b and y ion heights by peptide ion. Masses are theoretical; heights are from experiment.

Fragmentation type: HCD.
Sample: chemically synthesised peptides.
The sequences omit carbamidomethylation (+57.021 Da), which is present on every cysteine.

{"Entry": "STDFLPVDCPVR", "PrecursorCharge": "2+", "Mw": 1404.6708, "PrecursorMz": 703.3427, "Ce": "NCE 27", "mz_array": [175.12, 189.09, 304.11, 371.24, 421.71, 451.18, 478.26, 531.27, 564.27, 609.30, 646.30, 661.32, 745.37, 760.39, 842.42, 875.41, 955.50, 1102.57, 1217.60], "intensity_array": [10, 24, 144, 16, 89, 172, 25, 68, 104, 1, 30, 4, 19, 3, 1000, 1, 91, 25, 27], "label": ["y1", "b2", "b3", "y3", "y7++", "b4", "y8++", "y4", "b5", "y10++", "y5", "b6", "y6", "b7", "y7", "b8", "y8", "y9", "y10"]}

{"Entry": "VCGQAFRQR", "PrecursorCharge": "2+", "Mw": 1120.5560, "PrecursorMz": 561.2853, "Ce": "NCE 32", "mz_array": [175.12, 260.11, 303.18, 431.74, 445.19, 511.75, 677.38, 819.39, 862.46, 947.45], "intensity_array": [1000, 585, 242, 325, 139, 833, 189, 113, 309, 185], "label": ["y1", "b2", "y2", "y7++", "b4", "y8++", "y5", "b7", "y7", "b8"]}

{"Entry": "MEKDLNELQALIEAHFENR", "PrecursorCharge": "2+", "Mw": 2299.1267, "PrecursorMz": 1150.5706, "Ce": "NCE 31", "mz_array": [175.12, 261.09, 289.16, 389.19, 418.20, 504.21, 565.27, 600.31, 617.30, 664.34, 702.33, 731.34, 773.37, 860.38, 898.97, 902.41, 956.48, 973.47, 1015.50, 1020.53, 1085.05, 1101.52, 1128.58, 1172.56, 1199.62, 1285.65, 1327.68, 1398.73, 1440.76, 1527.77, 1569.80, 1683.84, 1796.93, 1911.96], "intensity_array": [202, 120, 428, 90, 273, 604, 512, 120, 387, 23, 668, 159, 800, 273, 68, 1000, 163, 261, 788, 269, 62, 184, 752, 176, 914, 175, 713, 117, 419, 59, 188, 219, 65, 32], "label": ["y1", "b2", "y2", "b3", "y3", "b4", "y4", "y10++", "b5", "y11++", "y5", "b6", "y6", "b7", "y15++", "y7", "y16++", "b8", "y8", "y17++", "y18++", "b9", "y9", "b10", "y10", "b11", "y11", "b12", "y12", "b13", "y13", "y14", "y15", "y16"]}

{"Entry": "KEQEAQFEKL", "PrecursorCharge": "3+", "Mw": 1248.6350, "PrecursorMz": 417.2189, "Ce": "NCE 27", "mz_array": [132.10, 258.14, 260.20, 268.66, 293.65, 386.20, 389.24, 515.25, 536.31, 586.28, 664.37, 714.34, 990.45], "intensity_array": [467, 97, 633, 106, 59, 290, 280, 1000, 926, 480, 234, 125, 34], "label": ["y1", "b2", "y2", "y4++", "b5++", "b3", "y3", "b4", "y4", "b5", "y5", "b6", "b8"]}

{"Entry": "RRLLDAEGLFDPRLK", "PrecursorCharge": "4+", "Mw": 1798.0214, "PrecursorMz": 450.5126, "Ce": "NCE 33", "mz_array": [147.11, 157.11, 208.65, 213.65, 257.18, 260.20, 270.19, 313.21, 314.69, 327.71, 342.20, 363.22, 388.23, 416.30, 426.29, 427.75, 444.77, 456.26, 473.28, 512.80, 513.95, 539.38, 551.65, 586.33, 628.38, 643.85, 654.40, 725.44, 775.45, 854.48, 888.53, 911.51, 945.55, 1024.59], "intensity_array": [39, 7, 1, 2, 1000, 20, 10, 4, 8, 257, 1, 47, 20, 49, 4, 139, 3, 594, 4, 349, 13, 3, 1, 54, 21, 410, 15, 1, 17, 1, 1, 14, 1, 4], "label": ["y1", "b2++", "y3++", "b3++", "y4++", "y2", "b4++", "b2", "y5++", "b5++", "b9+++", "b6++", "y6++", "y3", "b3", "b7++", "y7++", "b8++", "y8++", "b9++", "b13+++", "b4", "b14+++", "b10++", "y5", "b11++", "b5", "b6", "y6", "b7", "y7", "b8", "y8", "b9"]}

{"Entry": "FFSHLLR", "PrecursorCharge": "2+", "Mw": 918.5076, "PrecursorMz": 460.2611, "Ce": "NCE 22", "mz_array": [175.12, 269.68, 288.20, 295.14, 313.19, 382.18, 386.73, 401.29, 519.24, 538.35, 625.38, 632.32, 745.40, 772.45], "intensity_array": [67, 85, 73, 252, 438, 51, 271, 108, 32, 185, 1000, 43, 35, 136], "label": ["y1", "y4++", "y2", "b2", "y5++", "b3", "y6++", "y3", "b4", "y4", "y5", "b5", "b6", "y6"]}

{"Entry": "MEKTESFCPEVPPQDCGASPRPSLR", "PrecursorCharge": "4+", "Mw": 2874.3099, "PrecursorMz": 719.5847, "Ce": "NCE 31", "mz_array": [175.12, 261.09, 472.29, 480.91, 513.26, 550.79, 608.30, 619.28, 621.64, 672.33, 720.85, 769.38, 812.47, 818.91, 853.38, 872.42, 883.44, 931.96, 1013.41, 1239.50, 1338.57], "intensity_array": [95, 34, 24, 89, 572, 132, 66, 29, 34, 52, 252, 1000, 39, 80, 57, 21, 20, 153, 86, 39, 37], "label": ["y1", "b2", "y4", "y13+++", "y14+++", "y10++", "y11++", "b5", "y17+++", "y12++", "y13++", "y14++", "y7", "y15++", "b7", "y23+++", "y16++", "y17++", "b8", "b10", "b11"]}

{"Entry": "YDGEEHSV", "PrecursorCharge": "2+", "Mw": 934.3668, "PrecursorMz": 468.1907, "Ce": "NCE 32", "mz_array": [118.09, 205.12, 279.10, 342.18, 471.22, 657.28, 772.31], "intensity_array": [248, 393, 275, 456, 245, 675, 1000], "label": ["y1", "y2", "b2", "y3", "y4", "y6", "y7"]}